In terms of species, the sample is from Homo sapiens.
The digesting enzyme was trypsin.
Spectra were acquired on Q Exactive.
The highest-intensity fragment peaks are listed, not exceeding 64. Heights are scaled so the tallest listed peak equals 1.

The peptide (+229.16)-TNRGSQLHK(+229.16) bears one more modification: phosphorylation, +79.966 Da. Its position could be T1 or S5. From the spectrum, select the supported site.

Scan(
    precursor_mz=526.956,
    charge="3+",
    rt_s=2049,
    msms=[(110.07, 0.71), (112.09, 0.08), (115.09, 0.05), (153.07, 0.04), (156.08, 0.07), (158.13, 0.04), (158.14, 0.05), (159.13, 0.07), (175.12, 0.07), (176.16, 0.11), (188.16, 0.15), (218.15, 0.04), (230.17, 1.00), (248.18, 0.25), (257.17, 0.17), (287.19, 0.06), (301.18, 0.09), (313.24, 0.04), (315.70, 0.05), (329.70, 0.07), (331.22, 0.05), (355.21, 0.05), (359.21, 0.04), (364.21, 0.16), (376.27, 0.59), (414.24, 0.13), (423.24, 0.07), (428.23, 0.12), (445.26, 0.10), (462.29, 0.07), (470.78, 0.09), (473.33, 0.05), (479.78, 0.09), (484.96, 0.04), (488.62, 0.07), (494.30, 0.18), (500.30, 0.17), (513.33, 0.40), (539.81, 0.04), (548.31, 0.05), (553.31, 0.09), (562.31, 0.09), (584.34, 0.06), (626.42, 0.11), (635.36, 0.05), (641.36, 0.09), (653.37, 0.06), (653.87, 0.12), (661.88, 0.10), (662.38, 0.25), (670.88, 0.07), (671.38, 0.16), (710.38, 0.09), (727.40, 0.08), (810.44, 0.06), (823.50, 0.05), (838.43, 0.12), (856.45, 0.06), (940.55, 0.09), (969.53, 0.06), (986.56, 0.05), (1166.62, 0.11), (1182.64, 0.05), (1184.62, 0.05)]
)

The modification is located at S5, i.e. (+229.16)-TNRGS(+79.97)QLHK(+229.16). A modification at S5 accounts for b3++ at 301.18, b4++ at 329.70 and b2 at 445.26, whereas one at T1 does not.

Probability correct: 99%
Explained peaks: 376.27: y1, 513.33: y2, 257.17: y2++, 626.42: y3, 331.22: b1, 445.26: b2, 301.18: b3++, 329.70: b4++, 823.50: y5-H3PO4, 428.23: b2-NH3, 584.34: b3-NH3, 641.36: b4-NH3, 727.40: b5-H3PO4, 364.21: b5-H3PO4++, 553.31: b8-H3PO4++, 494.30: parent-H3PO4+++, 110.07: H immonium, 112.09: R-NH3 immonium, 230.17: cleaved tag